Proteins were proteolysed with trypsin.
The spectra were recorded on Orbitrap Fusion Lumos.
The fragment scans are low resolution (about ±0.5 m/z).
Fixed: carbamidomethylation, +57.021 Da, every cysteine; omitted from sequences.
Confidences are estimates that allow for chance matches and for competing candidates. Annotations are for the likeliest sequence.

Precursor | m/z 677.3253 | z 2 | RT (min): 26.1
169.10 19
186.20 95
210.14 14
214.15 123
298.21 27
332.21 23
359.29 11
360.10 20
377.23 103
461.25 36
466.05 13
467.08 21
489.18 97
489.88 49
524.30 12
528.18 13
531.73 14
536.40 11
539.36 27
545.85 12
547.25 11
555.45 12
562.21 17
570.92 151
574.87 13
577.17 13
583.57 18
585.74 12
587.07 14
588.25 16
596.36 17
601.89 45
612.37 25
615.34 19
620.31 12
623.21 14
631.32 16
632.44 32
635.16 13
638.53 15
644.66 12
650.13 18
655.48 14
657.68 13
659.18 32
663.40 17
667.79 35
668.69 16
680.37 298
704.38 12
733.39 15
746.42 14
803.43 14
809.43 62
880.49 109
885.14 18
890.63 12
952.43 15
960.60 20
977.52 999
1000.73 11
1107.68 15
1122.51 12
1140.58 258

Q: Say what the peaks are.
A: a2 (186.20); b2 (214.15); b3 (377.23); y9 2+ (489.18); y10 2+ (570.92); y6 (680.37); y7 (809.43); y8 (880.49); y9 (977.52); y10 (1140.58)

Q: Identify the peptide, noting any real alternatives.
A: NVYPAEPGYSTR
Match confidence: almost certain
Alternative assignments: n/a

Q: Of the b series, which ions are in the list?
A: b2 and b3.

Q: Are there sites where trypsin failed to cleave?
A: None were missed.

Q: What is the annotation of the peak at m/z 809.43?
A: The signal at m/z 809.43 corresponds to y7, namely the last 7 residues (EPGYSTR), charge 1+.

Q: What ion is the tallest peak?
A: m/z 977.52 is labelled y9, which refers to the last 9 residues (PAEPGYSTR), charge 1+.